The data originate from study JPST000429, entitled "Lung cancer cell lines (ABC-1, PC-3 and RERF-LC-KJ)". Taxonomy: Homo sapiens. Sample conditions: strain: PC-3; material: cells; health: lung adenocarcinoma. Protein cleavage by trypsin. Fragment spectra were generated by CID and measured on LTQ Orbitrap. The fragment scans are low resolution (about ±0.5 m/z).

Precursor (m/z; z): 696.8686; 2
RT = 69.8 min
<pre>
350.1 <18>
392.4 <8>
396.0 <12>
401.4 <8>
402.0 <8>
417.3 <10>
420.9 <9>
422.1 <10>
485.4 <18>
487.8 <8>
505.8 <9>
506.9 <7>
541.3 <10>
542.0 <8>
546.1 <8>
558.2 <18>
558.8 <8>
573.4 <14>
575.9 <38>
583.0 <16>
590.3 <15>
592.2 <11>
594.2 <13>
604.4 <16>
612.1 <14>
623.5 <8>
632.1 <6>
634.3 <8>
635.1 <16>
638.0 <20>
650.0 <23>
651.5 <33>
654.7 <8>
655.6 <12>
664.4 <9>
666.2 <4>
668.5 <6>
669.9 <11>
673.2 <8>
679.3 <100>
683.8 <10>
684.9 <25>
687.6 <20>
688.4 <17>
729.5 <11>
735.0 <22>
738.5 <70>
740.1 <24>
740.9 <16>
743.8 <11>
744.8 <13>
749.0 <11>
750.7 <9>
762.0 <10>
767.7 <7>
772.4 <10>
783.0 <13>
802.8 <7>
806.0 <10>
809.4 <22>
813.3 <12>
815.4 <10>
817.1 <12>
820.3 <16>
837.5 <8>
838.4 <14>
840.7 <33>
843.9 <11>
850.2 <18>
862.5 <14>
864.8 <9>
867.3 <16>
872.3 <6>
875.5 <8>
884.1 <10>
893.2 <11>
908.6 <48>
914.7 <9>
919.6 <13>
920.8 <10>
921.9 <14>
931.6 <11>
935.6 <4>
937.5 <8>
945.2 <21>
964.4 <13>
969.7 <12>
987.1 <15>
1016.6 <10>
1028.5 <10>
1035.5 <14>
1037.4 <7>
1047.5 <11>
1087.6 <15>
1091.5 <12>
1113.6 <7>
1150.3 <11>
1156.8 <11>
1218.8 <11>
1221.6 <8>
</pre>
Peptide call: IELEGISVM(+15.99)VMR
Estimated confidence: medium
Other candidates: IELEGISVMVM(+15.99)R, very low
Protein: Gigaxonin (GAN, Q9H2C0)
Position in protein: 73-84
Species: Homo sapiens
Annotated peaks for the first candidate: {"738.5": "y6", "908.6": "y8", "575.9": "y10 2+", "651.5": "y5", "485.4": "b4", "1087.6": "b10", "655.6": "b6", "1218.8": "b11"}